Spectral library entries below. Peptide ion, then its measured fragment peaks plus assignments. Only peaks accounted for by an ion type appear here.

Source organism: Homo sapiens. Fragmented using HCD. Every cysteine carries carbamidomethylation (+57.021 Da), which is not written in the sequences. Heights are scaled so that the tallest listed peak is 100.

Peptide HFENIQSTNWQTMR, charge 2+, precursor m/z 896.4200
110.072 48 "immonium H"
120.081 3 "immonium F"
175.119 9 "y1"
249.123 1 "int. FE-CO"
257.141 54 "a2"
277.117 6 "int. FE"
285.136 100 "b2"
306.161 2 "y2"
391.160 8 "int. FEN"
396.168 41 "b3-H2O"
407.208 14 "y3"
414.178 15 "b3"
500.223 3 "a4"
511.191 6 "b4-NH3"
528.221 24 "b4"
535.259 10 "y4"
613.311 18 "a5"
624.278 3 "b5-NH3"
641.308 36 "b5"
721.345 9 "y5"
769.362 22 "b6"
818.357 2 "y6-NH3"
835.386 11 "y6"
887.416 23 "parent-H2O^2"
887.911 44 "parent-NH3^2"
936.441 12 "y7"
1023.472 47 "y8"
1133.510 2 "y9-H2O"
1134.511 11 "y9-NH3"
1151.534 66 "y9"
1257.571 3 "b10"
1264.620 19 "y10"
1361.620 3 "y11-NH3"
1378.657 32 "y11"
1489.670 3 "y12-H2O"
1490.663 9 "y12-NH3"
1507.699 74 "y12"
1654.766 24 "y13"
P(correct): 0.99

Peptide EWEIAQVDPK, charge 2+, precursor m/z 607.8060
129.102 15 "y1-H2O"
130.086 3 "y1-NH3"
147.113 11 "y1"
157.134 2 "int. IA-CO"
159.091 4 "immonium W"
185.129 4 "int. IA"
200.103 13 "int. AQ"
213.088 2 "int. DP"
226.155 18 "y2-H2O"
228.134 2 "int. QV"
244.166 100 "y2"
288.135 13 "a2"
298.119 48 "b2-H2O"
299.173 2 "int. AQV"
313.187 7 "int. IAQ"
316.128 2 "b2"
341.184 2 "y3-H2O"
343.161 6 "int. QVD"
359.193 10 "y3"
414.199 7 "int. AQVD"
427.162 26 "b3-H2O"
458.262 7 "y4"
540.246 6 "b4-H2O"
568.311 3 "y5-H2O"
569.295 2 "y5-NH3"
586.319 7 "y5"
611.287 2 "b5-H2O"
657.355 37 "y6"
770.441 16 "y7"
899.486 11 "y8"
P(correct): 0.99